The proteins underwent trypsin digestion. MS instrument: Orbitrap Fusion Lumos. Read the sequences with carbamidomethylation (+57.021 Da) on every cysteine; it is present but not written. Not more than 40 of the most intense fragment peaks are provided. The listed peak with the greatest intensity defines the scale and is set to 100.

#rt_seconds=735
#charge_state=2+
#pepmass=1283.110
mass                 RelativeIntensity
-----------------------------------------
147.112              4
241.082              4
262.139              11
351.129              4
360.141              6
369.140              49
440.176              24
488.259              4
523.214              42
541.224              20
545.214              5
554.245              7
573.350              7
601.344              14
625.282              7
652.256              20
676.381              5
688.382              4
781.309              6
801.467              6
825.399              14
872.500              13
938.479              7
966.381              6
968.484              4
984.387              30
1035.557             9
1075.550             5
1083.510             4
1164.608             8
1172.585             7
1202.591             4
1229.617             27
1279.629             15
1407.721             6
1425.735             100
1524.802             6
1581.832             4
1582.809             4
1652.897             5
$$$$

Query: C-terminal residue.
Lysine, symbol K.

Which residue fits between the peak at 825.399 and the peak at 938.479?
The residue mass of leucine or isoleucine (L/I) is 113.084, which matches the gap of 113.080.

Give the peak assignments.
1425.735 [y13+] | 369.140 [b3+] | 523.214 [b5-H2O+] | 984.387 [b9+] | 1229.617 [y11+] | 440.176 [b4+] | 541.224 [b5+] | 652.256 [b6-H2O+] | 601.344 [int PVGPHL] | 825.399 [y7+] | 262.139 [y2+] | 554.245 [y4+] | 1172.585 [y10+] | 625.282 [y5+] | 938.479 [y8+] | 360.141 [int TEE] | 966.381 [b9-H2O+] | 1524.802 [y14+] | 1407.721 [y13-H2O+] | 1075.550 [y9+] | 147.112 [y1+] | 241.082 [b2+] | 488.259 [int PVGPH] | 1581.832 [y15+] | 351.129 [b3-H2O+]

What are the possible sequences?
(-17.03)-QEQATEENAGVPVGPHLSLAYEDK
Conf.: 0.99

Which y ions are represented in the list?
y1, y2, y4, y5, y7, y8, y9, y10, y11, y13, y14 and y15.

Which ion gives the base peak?
It is y13+ at m/z 1425.735: the last 13 residues (PVGPHLSLAYEDK), charge 1+.

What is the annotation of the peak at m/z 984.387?
m/z 984.387 = b9+; the first 9 residues (QEQATEENA), charge 1+.